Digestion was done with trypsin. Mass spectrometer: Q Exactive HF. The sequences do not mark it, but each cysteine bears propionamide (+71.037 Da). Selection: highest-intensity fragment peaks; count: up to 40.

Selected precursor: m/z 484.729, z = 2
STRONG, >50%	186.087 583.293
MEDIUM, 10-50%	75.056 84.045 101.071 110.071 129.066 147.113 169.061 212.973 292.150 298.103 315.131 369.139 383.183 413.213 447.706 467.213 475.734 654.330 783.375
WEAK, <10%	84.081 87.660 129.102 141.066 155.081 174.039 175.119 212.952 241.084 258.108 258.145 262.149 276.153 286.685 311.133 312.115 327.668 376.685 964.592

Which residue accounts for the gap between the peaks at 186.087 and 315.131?
The gap comes to 129.044. The residue that fits is glutamate (E), residue mass 129.043.

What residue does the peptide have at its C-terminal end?
R = arginine.

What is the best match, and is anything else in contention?
1. GQEAPSHSR (prob. 99%)

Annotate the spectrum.
imm(E-H2O) 84.045, imm(Q) 101.071, imm(H) 110.071, b_2-NH3 169.061, y_1 175.119, b_2 186.087, internal QE 258.108, y_2 262.149, y_5(2+) 292.150, b_3-NH3 298.103, b_3 315.131, y_6(2+) 327.668, b_4-NH3 369.139, y_7-H2O(2+) 383.183, y_8-NH3(2+) 447.706, y_5 583.293, y_6 654.330, y_7 783.375